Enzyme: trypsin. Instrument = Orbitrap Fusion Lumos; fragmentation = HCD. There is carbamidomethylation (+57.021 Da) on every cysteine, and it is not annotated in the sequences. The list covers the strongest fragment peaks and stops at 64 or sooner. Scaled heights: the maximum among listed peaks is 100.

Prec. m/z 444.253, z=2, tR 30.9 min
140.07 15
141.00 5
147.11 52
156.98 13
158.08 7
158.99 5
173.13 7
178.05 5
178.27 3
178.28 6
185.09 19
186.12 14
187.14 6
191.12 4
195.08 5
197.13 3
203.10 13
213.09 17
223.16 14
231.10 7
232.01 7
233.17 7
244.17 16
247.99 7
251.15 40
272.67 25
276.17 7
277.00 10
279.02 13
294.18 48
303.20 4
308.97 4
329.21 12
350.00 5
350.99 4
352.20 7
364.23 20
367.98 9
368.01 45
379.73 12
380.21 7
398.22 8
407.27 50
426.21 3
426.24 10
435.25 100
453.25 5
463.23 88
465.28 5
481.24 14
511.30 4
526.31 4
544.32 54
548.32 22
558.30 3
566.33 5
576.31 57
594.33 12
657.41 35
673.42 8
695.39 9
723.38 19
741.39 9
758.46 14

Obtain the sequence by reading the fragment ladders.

The uncharged mass of the precursor at m/z 444.253 (2+) is 886.491 Da.

y ladder, starting at 19.018 for water plus a proton, read from the C-terminus:
y1 147.11: +128.09 = K
y2 294.18: +147.07 = F
y3 407.27: +113.09 = L/I
y4 544.32: +137.05 = H
y5 657.41: +113.09 = L/I
y6 758.46: +101.05 = T
Spacing between the final y ion and MH+: 129.04 = E

We read the b series from the N-terminus, starting from a proton (1.007):
b2 231.10: +230.09 = a gap that fits E + T, or M + V (order open)
b4 481.24: +250.14 = a gap that fits H + L/I (order open)
b5 594.33: +113.09 = L/I
b6 741.39: +147.06 = F
Remaining mass between the last b ion and MH+ - H2O: 128.10 = K

Answer: the peptide is ETLHLFK, with calculated mass 886.491 Da. These steps cannot tell L from I.

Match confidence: firm
Peak annotations:
parent-H2O^2+ 435.25
b4-H2O 463.23
b5-H2O 576.31
y4 544.32
y1 147.11
y3 407.27
y2 294.18
int(LH) 251.15
y5 657.41
y4^2+ 272.67
int(LHL) 364.23
b6-H2O 723.38
b2-H2O 213.09
int(LH-CO) 223.16
b4 481.24
y6 758.46
a2 203.10
y6^2+ 379.73
y5^2+ 329.21
b5 594.33
b6 741.39
int(HLF) 398.22
y2-H2O 276.17
int(TLH) 352.20
b2 231.10
int(TLHL) 465.28
a5 566.33
a4 453.25
int(LHLF) 511.30
y4-H2O 526.31